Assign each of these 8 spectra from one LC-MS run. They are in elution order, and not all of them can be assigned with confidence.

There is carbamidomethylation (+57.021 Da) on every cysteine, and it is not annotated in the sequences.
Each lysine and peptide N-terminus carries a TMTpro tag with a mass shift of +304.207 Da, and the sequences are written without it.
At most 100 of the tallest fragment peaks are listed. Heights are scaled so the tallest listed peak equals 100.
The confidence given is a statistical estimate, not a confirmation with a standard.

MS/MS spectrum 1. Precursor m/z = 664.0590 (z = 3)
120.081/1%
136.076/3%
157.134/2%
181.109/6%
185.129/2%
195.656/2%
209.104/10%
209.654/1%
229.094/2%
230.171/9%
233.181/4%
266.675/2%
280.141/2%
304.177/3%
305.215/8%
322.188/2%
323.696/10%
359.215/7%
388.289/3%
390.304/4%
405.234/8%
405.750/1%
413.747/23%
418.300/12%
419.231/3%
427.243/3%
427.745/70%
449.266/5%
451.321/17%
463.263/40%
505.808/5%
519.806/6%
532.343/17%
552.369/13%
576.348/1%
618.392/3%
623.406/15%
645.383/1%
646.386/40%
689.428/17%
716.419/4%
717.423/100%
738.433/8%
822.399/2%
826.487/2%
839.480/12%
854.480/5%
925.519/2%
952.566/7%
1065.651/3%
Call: AEPPRPLAHLCRLR
Probability: 55%
Close rivals: other - 45%
Peak labels: y5 at 717.423, y5^2 at 359.215, y6 at 854.480, y6^2 at 427.745, y7 at 925.519, y7^2 at 463.263, y8^2 at 519.806, y10^2 at 646.386, b6 at 952.566, b7 at 1065.651, y6-NH3^2 at 419.231, int(LA-CO) at 157.134, int(AH-CO) at 181.109, int(LA) at 185.129, int(AH) at 209.104, int(LAH) at 322.188, whole tag at 305.215

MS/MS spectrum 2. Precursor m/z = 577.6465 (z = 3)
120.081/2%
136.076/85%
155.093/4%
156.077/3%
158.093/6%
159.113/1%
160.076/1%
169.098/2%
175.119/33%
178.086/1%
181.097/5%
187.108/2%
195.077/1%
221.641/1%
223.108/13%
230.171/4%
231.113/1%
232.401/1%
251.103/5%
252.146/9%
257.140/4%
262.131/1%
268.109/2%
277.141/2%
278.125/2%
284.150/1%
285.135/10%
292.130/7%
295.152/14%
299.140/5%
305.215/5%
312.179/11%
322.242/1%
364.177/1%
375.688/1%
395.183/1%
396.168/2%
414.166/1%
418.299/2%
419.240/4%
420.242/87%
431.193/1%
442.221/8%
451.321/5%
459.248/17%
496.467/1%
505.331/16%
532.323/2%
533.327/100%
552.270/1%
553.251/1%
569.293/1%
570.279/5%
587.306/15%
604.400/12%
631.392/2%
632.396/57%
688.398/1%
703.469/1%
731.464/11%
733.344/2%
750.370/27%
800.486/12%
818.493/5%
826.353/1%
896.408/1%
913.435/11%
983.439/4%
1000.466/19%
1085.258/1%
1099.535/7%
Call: DLVVSYYQFHR
Probability: 99%
Matched intensity: 90% | From protein: Sulfotransferase 4A1 (Sult4a1, P63047) | Location: 137-147 | Residues the ladder does not order: none
Peak labels: y1 at 175.119, y2 at 312.179, y3 at 459.248, y4 at 587.306, y5 at 750.370, y5^2 at 375.688, y6 at 913.435, y7 at 1000.466, y8 at 1099.535, b1 at 420.242, b2 at 533.327, b3 at 632.396, b4 at 731.464, b5 at 818.493, y1-NH3 at 158.093, y2-NH3 at 295.152, y3-NH3 at 442.221, y4-H2O at 569.293, y4-NH3 at 570.279, y5-NH3 at 733.344, y6-NH3 at 896.408, y7-NH3 at 983.439, b5-H2O at 800.486, a2 at 505.331, a3 at 604.400, a4 at 703.469, int(VS-CO) at 159.113, int(VS-H2O) at 169.098, int(VS) at 187.108, int(SY-CO) at 223.108, int(SY) at 251.103, int(FH-CO) at 257.140, int(FH) at 285.135, int(YQ) at 292.130, int(SYY) at 414.166, imm(F) at 120.081, imm(Y) at 136.076, whole tag at 305.215

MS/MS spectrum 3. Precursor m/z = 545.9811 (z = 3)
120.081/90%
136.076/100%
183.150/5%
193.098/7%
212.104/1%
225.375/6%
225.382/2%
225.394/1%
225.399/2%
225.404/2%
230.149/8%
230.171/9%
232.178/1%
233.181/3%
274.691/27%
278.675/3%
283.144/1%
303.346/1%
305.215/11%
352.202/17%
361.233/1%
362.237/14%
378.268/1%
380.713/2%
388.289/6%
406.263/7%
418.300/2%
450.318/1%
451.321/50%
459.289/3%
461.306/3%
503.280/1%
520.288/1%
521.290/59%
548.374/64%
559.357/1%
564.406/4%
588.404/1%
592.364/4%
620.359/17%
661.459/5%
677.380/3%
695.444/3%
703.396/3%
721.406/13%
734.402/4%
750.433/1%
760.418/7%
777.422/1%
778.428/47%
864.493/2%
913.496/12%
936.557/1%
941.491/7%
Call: TDVTGYFPK
Probability: 99%
Matched intensity: 81% | From protein: Lysosomal alpha-glucosidase (Gaa, Q6P7A9) | Location: 761-769 | Residues the ladder does not order: none
Peak labels: y1 at 451.321, y2 at 548.374, y2^2 at 274.691, y3 at 695.444, b1 at 406.263, b2 at 521.290, b3 at 620.359, b4 at 721.406, b5 at 778.428, b6 at 941.491, b2-H2O at 503.280, b4-H2O at 703.396, b5-H2O at 760.418, a1 at 378.268, a3 at 592.364, a5 at 750.433, a6 at 913.496, imm(F) at 120.081, imm(Y) at 136.076, whole tag at 305.215

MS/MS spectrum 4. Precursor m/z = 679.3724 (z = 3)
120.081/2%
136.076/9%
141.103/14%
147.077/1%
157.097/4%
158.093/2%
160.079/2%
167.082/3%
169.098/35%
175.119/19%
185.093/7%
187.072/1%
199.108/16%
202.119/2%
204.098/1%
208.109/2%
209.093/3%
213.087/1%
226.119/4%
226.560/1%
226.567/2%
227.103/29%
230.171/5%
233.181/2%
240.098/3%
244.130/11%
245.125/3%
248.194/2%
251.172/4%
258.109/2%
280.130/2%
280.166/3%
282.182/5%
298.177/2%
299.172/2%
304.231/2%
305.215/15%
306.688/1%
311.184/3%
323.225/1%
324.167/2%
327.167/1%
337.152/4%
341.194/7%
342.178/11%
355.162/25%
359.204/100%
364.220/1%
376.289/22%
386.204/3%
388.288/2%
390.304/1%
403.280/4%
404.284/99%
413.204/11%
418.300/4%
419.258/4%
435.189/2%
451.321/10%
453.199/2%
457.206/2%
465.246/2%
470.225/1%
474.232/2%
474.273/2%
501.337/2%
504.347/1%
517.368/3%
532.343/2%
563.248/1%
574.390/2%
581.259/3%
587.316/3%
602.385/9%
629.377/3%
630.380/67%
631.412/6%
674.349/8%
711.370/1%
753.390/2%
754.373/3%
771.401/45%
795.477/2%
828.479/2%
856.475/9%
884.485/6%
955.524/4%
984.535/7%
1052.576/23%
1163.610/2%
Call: VPEPEQPALPSLDPSR
Probability: 99%
Matched intensity: 84% | From protein: Protein phosphatase 1 regulatory subunit (Ppp1r12c, A0A0G2K4R1) | Location: 579-594 | Residues the ladder does not order: P4-E5, P14-S15
Peak labels: y1 at 175.119, y3 at 359.204, y4 at 474.232, y5 at 587.316, y6 at 674.349, y7 at 771.401, y7^2 at 386.204, y8 at 884.485, y9 at 955.524, y10 at 1052.576, b1 at 404.284, b2 at 501.337, b3 at 630.380, b5 at 856.475, b6 at 984.535, y1-NH3 at 158.093, y2-NH3 at 245.125, y3-H2O at 341.194, y3-NH3 at 342.178, y4-NH3 at 457.206, y7-H2O at 753.390, y7-NH3 at 754.373, y11-NH3 at 1163.610, a1 at 376.289, a3 at 602.385, a5 at 828.479, int(PA-CO) at 141.103, int(PS-CO) at 157.097, int(PS-H2O) at 167.082, int(PA) at 169.098, int(PS) at 185.093, int(PE-CO) at 199.108, int(PE-H2O) at 209.093, int(DP) at 213.087, int(QP) at 226.119, int(PE) at 227.103, int(EQ-H2O) at 240.098, int(EQ) at 258.109, int(LPS-H2O) at 280.166, int(PAL) at 282.182, int(LPS) at 298.177, int(PEQ-H2O) at 337.152, int(PEQ) at 355.162, int(PSLD) at 413.204, int(PEPE) at 453.199, int(PEPEQ) at 581.259, whole tag at 305.215

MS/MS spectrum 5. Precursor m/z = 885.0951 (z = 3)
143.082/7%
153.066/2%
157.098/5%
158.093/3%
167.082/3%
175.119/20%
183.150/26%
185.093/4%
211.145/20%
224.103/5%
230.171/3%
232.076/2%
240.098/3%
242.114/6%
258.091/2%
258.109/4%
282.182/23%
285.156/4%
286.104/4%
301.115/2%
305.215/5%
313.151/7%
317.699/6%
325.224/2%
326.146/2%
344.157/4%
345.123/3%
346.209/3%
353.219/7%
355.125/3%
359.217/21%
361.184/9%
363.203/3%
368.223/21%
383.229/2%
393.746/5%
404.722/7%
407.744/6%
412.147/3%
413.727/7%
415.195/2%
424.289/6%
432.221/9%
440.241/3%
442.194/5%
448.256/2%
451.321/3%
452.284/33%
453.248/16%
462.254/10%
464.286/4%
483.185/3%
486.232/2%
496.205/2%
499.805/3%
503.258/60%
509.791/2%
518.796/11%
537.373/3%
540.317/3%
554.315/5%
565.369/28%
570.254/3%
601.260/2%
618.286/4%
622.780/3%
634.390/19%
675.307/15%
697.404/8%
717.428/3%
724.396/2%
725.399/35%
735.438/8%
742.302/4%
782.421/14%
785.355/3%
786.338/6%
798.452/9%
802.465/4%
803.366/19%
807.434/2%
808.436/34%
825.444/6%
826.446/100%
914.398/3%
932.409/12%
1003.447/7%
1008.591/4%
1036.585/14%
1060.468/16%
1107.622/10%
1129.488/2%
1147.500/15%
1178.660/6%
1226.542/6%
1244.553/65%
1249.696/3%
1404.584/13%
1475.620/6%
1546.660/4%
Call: FLCTPLAAACPSGAEQGDAAGER
Probability: 99%
Matched intensity: 77% | From protein: Neuronal pentraxin receptor (Nptxr, O35764) | Location: 93-115 | Residues the ladder does not order: P5-L6, G21-E22
Peak labels: y1 at 175.119, y3 at 361.184, y4 at 432.221, y5 at 503.258, y6 at 618.286, y7 at 675.307, y8 at 803.366, y9 at 932.409, y10 at 1003.447, y11 at 1060.468, y12 at 1147.500, y13 at 1244.553, y13^2 at 622.780, y14 at 1404.584, y15 at 1475.620, y16 at 1546.660, b1 at 452.284, b2 at 565.369, b3 at 725.399, b4 at 826.446, b6 at 1036.585, b7 at 1107.622, b8 at 1178.660, b9 at 1249.696, y1-NH3 at 158.093, y3-NH3 at 344.157, y4-NH3 at 415.195, y5-NH3 at 486.232, y6-NH3 at 601.260, y8-H2O at 785.355, y8-NH3 at 786.338, y9-H2O at 914.398, y12-H2O at 1129.488, y13-H2O at 1226.542, b4-H2O at 808.436, a1 at 424.289, a2 at 537.373, a3 at 697.404, a4 at 798.452, a6 at 1008.591, int(AA) at 143.082, int(PS-CO) at 157.098, int(PS-H2O) at 167.082, int(PL-CO) at 183.150, int(PS) at 185.093, int(PL) at 211.145, int(PSG-H2O) at 224.103, int(AC) at 232.076, int(EQ-H2O) at 240.098, int(PSG) at 242.114, int(CP) at 258.091, int(EQ) at 258.109, int(PLA) at 282.182, int(QGD) at 301.115, int(PSGA) at 313.151, int(CPS) at 345.123, int(PLAA) at 353.219, int(TPLA) at 383.229, int(PSGAE) at 442.194, int(PSGAEQ) at 570.254, whole tag at 305.215

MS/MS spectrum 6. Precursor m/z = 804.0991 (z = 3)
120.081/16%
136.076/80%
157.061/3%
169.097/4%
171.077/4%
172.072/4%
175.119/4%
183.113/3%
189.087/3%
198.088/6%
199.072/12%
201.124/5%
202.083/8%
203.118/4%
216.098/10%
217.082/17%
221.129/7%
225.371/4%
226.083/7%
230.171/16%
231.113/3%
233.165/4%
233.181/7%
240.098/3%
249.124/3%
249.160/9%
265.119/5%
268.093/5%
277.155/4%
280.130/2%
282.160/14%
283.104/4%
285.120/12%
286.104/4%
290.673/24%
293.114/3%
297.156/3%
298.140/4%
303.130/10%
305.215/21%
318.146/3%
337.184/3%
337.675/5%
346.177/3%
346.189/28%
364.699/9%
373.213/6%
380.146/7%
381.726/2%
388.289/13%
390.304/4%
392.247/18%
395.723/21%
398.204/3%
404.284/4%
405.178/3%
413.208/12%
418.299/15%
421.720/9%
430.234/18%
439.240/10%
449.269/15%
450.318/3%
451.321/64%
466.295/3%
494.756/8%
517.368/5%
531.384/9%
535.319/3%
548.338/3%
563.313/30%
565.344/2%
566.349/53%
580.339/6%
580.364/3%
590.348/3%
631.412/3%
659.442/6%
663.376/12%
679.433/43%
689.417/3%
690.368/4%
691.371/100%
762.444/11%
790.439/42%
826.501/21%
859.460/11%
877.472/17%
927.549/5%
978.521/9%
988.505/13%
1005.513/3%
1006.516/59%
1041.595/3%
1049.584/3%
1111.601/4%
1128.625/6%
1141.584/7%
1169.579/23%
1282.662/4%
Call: SGNQVSEYISNTFLDK
Probability: 99%
Matched intensity: 70% | Residues the ladder does not order: none
Peak labels: y1 at 451.321, y2 at 566.349, y3 at 679.433, y4 at 826.501, y5 at 927.549, y6 at 1041.595, y7 at 1128.625, b1 at 392.247, b2 at 449.269, b3 at 563.313, b4 at 691.371, b5 at 790.439, b6 at 877.472, b7 at 1006.516, b8 at 1169.579, b9 at 1282.662, y2-H2O at 548.338, y7-NH3 at 1111.601, b6-H2O at 859.460, b7-H2O at 988.505, a3 at 535.319, a4 at 663.376, a5 at 762.444, a7 at 978.521, a8 at 1141.584, int(GN) at 172.072, int(IS-H2O) at 183.113, int(SE-CO) at 189.087, int(NT-H2O) at 198.088, int(SE-H2O) at 199.072, int(IS) at 201.124, int(SN) at 202.083, int(NT) at 216.098, int(SE) at 217.082, int(TF-CO) at 221.129, int(TF-H2O) at 231.113, int(TF) at 249.124, int(YI-CO) at 249.160, int(EY-CO) at 265.119, int(YI) at 277.155, int(SNT-H2O) at 285.120, int(EY) at 293.114, int(SNT) at 303.130, int(SEY) at 380.146, imm(F) at 120.081, imm(Y) at 136.076, whole tag at 305.215

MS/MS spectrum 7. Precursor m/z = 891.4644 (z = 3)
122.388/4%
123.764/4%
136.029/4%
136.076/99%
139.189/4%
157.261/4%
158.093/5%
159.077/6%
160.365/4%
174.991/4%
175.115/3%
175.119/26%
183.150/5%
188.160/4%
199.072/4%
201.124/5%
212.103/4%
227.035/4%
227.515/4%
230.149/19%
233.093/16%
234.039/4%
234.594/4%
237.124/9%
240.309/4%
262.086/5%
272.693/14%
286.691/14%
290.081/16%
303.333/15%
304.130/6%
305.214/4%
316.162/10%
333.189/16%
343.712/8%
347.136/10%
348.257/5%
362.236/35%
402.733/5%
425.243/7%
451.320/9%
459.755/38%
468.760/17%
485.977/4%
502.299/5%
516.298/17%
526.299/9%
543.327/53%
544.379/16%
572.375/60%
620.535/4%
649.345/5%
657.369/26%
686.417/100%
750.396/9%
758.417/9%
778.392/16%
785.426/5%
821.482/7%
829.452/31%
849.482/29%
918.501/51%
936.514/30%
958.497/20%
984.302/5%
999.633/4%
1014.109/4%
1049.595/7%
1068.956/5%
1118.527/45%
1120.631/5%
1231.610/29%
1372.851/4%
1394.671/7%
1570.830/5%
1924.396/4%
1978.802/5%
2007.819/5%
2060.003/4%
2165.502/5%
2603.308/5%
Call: GPINYSLAGTYICEATNPIGTR
Probability: 99%
Matched intensity: 67% | Residues the ladder does not order: P2-I3, G9-T10, P18-I19, G20-T21
Peak labels: y1 at 175.119, y3 at 333.189, y5 at 543.327, y6 at 657.369, y7 at 758.417, y8 at 829.452, y9 at 958.497, y10 at 1118.527, y11 at 1231.610, y12 at 1394.671, b1 at 362.236, b3 at 572.375, b4 at 686.417, b5 at 849.482, b6 at 936.514, b7 at 1049.595, b8 at 1120.631, y1-NH3 at 158.093, y3-NH3 at 316.162, y5-NH3 at 526.299, b6-H2O at 918.501, a3 at 544.379, a5 at 821.482, int(GT) at 159.077, int(SL) at 201.124, int(NP) at 212.103, int(CE-CO) at 262.086, int(CE) at 290.081, imm(Y) at 136.076, whole tag at 305.214

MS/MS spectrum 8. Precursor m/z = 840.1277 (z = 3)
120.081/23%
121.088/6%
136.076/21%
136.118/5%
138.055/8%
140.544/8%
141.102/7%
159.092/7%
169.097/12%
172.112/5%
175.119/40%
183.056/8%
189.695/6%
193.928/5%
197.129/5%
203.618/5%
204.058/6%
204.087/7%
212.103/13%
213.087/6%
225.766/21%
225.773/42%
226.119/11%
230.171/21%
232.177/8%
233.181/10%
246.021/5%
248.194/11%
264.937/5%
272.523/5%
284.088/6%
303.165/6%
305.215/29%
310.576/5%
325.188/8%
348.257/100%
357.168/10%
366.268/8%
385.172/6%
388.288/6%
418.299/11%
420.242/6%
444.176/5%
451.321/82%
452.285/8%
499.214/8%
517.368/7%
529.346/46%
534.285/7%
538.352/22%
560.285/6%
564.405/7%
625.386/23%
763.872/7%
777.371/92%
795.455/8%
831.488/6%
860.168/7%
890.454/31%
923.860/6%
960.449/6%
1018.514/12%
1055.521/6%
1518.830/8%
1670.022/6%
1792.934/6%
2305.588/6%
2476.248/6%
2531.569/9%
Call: DNAGDIQTLSVFNTLSSK
Probability: 90%
Matched intensity: 33% | From protein: Germinal-center associated nuclear protein (Mcm3ap, A6JKD0) | Location: 1398-1415 | Residues the ladder does not order: A3-D5, T8-L15
Peak labels: y1 at 451.321, y2 at 538.352, y3 at 625.386, b1 at 420.242, b2 at 534.285, b5 at 777.371, b6 at 890.454, b7 at 1018.514, imm(F) at 120.081, whole tag at 305.215

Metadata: Organism(s): Rattus norvegicus. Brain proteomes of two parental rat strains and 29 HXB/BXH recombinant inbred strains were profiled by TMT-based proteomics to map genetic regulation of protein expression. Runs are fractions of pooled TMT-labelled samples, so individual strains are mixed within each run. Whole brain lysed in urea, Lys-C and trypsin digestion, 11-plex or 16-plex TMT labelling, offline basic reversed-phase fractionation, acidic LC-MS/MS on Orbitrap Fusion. Experimental condition: material: whole brain. The protein sample was treated with trypsin for digestion. Tandem mass spectra were obtained on Orbitrap Fusion by means of HCD fragmentation.